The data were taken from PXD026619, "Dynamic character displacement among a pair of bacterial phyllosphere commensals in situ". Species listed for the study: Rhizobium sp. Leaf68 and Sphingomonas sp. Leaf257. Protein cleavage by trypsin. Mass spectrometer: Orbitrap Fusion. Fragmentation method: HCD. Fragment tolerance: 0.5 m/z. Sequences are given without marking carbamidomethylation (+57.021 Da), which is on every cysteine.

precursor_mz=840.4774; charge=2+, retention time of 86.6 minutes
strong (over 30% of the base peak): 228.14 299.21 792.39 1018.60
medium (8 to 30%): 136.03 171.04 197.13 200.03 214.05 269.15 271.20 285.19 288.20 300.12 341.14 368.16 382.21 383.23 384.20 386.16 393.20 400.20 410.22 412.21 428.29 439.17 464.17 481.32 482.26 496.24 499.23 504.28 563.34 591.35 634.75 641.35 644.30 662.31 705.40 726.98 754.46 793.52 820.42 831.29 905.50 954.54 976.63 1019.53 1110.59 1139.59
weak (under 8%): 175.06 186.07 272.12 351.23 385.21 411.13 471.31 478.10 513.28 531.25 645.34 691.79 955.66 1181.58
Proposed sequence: NLALSAGVSLLHSEIR
Confidence: 99%
Mods: none | Monoisotopic mass: 1678.9366 Da | Precursor error: +2.2 ppm | Intensity explained: 34% | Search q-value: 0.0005 | Precursor neutral mass: 1678.940 Da
Matched peaks: 175.06 y1 | 288.20 y2 | 504.28 y4 | 641.35 y5 | 754.46 y6 | 954.54 y8 | 478.10 y8++ | 1110.59 y10 | 1181.58 y11 | 591.35 y11++ | 726.98 y14++ | 228.14 b2 | 299.21 b3 | 412.21 b4 | 499.23 b5 | 400.20 y3-NH3 | 481.32 b5-H2O | 384.20 a4 | 471.31 a5 | 271.20 a3 or y2-NH3 | 955.66 y8 isotope